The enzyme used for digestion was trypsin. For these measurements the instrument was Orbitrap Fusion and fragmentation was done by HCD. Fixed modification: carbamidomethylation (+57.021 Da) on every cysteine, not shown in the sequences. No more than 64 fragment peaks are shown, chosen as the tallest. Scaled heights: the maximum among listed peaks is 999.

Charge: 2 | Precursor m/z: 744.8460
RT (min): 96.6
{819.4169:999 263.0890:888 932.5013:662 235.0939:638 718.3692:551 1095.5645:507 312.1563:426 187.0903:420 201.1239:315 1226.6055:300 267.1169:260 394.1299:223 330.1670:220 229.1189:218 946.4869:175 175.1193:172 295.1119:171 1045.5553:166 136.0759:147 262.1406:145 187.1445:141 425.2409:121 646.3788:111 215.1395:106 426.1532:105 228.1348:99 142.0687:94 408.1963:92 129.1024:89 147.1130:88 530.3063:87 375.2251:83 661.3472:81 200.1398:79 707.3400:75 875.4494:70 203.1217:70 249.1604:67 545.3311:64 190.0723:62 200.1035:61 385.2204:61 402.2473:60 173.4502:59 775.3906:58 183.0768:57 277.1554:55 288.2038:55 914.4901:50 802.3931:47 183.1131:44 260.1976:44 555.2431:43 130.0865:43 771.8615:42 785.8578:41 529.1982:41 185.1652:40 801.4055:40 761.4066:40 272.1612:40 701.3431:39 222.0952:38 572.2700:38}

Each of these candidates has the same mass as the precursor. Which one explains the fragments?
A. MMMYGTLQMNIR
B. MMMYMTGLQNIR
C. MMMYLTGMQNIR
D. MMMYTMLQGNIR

The answer is C.

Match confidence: very strong, 99%
Peak annotations: y1 +R at 175.1193 | y2 +I at 288.2038 | y3 +N at 402.2473 | y4 +Q at 530.3063 | y5 +M at 661.3472 | y6 +G at 718.3692 | y7 +T at 819.4169 | y8 +L at 932.5013 | y9 +Y at 1095.5645 | y10 +M at 1226.6055 | b2 +MM at 263.0890 | b3 +M at 394.1299 | y3-NH3 at 385.2204 | y6-NH3 at 701.3431 | y7-H2O at 801.4055 | y7-NH3 at 802.3931 | y8-H2O at 914.4901 | a2 at 235.0939 | internal LT-CO at 187.1445 | internal NI-CO at 200.1398 | internal LT at 215.1395 | internal NI at 228.1348 | internal YL-CO at 249.1604 | internal MY-CO at 267.1169 | internal LTG at 272.1612 | internal YL at 277.1554 | internal MY at 295.1119 | internal MYL at 408.1963 | internal MMY at 426.1532 | Y immonium at 136.0759
Likely interfering peptide: DLTIVANDTGLIDK, charge 2, m/z 744.40; its peaks: y1 at 147.1130 | b2 at 229.1189 | y2 at 262.1406 | b3 at 330.1670 | y3 at 375.2251 | y5 at 545.3311 | y6 at 646.3788 | y7 at 761.4066 | y8 at 875.4494 | y9 at 946.4869 | y10 at 1045.5553